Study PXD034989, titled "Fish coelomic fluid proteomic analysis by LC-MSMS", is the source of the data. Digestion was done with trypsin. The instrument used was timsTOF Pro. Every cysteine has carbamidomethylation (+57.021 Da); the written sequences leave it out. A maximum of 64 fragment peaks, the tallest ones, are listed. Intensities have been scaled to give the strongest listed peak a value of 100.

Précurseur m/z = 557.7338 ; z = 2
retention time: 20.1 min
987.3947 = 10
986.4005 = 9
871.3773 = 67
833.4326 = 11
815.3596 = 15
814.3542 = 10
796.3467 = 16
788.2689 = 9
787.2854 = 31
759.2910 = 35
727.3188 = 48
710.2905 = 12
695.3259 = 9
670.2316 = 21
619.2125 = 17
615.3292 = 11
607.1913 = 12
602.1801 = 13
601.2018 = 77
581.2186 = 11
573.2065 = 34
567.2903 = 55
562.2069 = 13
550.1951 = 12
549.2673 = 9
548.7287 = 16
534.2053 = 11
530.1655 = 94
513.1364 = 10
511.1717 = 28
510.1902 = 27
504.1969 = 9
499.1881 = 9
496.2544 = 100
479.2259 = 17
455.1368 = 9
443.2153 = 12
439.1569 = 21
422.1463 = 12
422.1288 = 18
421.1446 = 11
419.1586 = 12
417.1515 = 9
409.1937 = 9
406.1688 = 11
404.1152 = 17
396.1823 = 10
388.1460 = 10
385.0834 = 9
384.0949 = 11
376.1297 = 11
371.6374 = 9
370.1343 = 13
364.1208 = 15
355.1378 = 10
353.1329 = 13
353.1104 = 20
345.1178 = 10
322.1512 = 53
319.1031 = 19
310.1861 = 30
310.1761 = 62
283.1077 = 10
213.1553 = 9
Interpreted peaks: 496.2544 y3, 530.1655 b5-H2O, 601.2018 b6-H2O, 871.3773 y7, 310.1761 y2, 567.2903 y4, 727.3188 y5, 787.2854 b7-H2O, 619.2125 b6, 479.2259 y3-NH3, 796.3467 y6-H2O, 548.7287 parent-H2O++, 602.1801 b6-NH3, 370.1343 b4-H2O, 710.2905 y5-NH3, 376.1297 internal GSCA, 581.2186 internal CAWY, 814.3542 y6, 388.1460 b4, 788.2689 b7-NH3, 986.4005 y8
Top candidate: QDGSCAWYK (confident, 99%)
Modifications: only the fixed ones | Precursor error: -1.7 ppm | Matched intensity: 52% | Residues whose order the peaks leave open: Y8-K9